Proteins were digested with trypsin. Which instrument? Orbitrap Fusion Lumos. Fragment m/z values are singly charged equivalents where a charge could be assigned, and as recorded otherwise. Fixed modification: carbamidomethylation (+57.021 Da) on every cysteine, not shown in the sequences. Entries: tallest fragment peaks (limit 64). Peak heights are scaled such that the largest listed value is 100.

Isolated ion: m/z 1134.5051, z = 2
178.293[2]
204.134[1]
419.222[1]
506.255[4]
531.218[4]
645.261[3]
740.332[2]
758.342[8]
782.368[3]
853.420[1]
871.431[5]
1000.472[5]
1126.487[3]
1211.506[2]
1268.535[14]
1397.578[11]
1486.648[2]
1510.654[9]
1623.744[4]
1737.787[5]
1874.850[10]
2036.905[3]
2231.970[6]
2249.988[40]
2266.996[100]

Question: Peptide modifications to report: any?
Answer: No, nothing to report.

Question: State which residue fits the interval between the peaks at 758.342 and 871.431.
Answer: It works out to 113.089, which fits leucine or isoleucine (L/I) (residue mass 113.084).

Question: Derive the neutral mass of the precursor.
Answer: In daltons, 2266.996, from (m/z − 1.00728) × 2.

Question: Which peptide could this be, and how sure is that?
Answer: ETYHNLLEGGQEDFESSGAGK
Assignment confidence: 0.99

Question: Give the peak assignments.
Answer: 204.134 y(2); 419.222 y(5); 506.255 y(6); 531.218 b(4); 645.261 b(5); 740.332 b(6)-H2O; 758.342 b(6); 782.368 y(8); 853.420 b(7)-H2O; 871.431 b(7); 1000.472 b(8); 1211.506 y(12); 1268.535 y(13); 1397.578 y(14); 1486.648 b(13); 1510.654 y(15); 1623.744 y(16); 1737.787 y(17); 1874.850 y(18)

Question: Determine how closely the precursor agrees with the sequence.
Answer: Calculation gives m/z 1134.5062, hence an error of -1.0 ppm.

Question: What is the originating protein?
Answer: Keratin, type I cytoskeletal 9 (KRT9, P35527, Homo sapiens), residues 452 to 472.

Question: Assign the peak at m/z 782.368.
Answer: m/z 782.368 corresponds to y(8), i.e. the last 8 residues (FESSGAGK), charge 1+.